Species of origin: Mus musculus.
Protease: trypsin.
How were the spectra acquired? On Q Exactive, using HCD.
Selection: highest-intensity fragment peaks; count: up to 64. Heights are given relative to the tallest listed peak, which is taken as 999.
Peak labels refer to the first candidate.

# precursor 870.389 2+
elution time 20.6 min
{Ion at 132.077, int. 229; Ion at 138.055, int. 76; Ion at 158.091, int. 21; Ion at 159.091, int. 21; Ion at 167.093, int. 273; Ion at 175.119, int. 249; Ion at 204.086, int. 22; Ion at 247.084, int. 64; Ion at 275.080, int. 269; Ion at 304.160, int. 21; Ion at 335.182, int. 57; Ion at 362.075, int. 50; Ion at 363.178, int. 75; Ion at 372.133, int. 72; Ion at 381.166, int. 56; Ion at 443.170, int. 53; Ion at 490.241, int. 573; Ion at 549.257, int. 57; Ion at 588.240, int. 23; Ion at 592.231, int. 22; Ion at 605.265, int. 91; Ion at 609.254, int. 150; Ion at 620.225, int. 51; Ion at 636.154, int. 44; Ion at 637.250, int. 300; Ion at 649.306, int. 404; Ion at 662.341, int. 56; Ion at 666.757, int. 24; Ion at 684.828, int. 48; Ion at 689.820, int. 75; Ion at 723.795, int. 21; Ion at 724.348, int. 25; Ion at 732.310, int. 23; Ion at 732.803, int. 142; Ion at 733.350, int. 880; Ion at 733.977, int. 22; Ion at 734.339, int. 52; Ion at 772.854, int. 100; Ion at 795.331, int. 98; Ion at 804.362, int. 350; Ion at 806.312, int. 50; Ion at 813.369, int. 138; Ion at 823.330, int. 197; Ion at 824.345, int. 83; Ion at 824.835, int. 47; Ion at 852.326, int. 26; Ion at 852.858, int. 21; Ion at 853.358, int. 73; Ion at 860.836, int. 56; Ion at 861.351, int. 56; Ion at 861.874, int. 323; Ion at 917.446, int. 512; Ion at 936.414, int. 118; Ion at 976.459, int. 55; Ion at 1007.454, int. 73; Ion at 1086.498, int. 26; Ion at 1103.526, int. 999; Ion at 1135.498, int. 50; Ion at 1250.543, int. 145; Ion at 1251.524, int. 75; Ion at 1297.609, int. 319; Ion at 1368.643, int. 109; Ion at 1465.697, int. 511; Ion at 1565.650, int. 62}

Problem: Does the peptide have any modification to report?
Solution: Yes. Modification entry: carbamidomethylation on C2 and carbamidomethylation on H5.

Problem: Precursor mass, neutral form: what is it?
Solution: 1738.763 Da [(m/z − 1.00728) × 2].

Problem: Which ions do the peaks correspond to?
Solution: {"y1 +R": 175.119, "y2 +E": 304.160, "y3 +W": 490.241, "y4 +D": 605.265, "y6 +AQ": 804.362, "y7 +L": 917.446, "y8 +W": 1103.526, "y9 +H[Carbamidomethyl]": 1297.609, "y9++": 649.306, "y10 +A": 1368.643, "y10++": 684.828, "y11 +P": 1465.697, "y11++": 733.350, "y12++ +C[Carbamidomethyl]": 813.369, "b2 +NC[Carbamidomethyl]": 275.080, "b3 +P": 372.133, "b4 +A": 443.170, "b5 +H[Carbamidomethyl]": 637.250, "b6 +W": 823.330, "b7 +L": 936.414, "b8 +A": 1007.454, "b10 +QD": 1250.543, "b12 +WE": 1565.650, "y1-NH3": 158.091, "y4-NH3": 588.240, "y8-NH3": 1086.498, "y11-H2O++": 724.348, "b5-NH3": 620.225, "a2": 247.084, "a5": 609.254, "a6": 795.331, "parent-NH3++": 861.874, "internal-PAH[Carbamidomethyl]": 363.178, "internal-H[Carbamidomethyl]W": 381.166, "internal-PAH[Carbamidomethyl]W": 549.257, "internal-PAH[Carbamidomethyl]WL": 662.341, "imm W": 159.091}

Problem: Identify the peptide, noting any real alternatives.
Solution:
- NC[Carbamidomethyl]PAH[Carbamidomethyl]WLAQDWER (confidence 90%)

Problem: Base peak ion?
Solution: mz=1103.526; ion=y8; description=the last 8 residues (WLAQDWER), charge 1+

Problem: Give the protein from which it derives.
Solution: ADAMTS-like protein 2 (Adamtsl2, Q7TSK7), residues 799 to 811.

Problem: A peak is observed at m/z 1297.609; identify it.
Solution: Assignment for m/z 1297.609: y9, i.e. the last 9 residues (HWLAQDWER), charge 1+.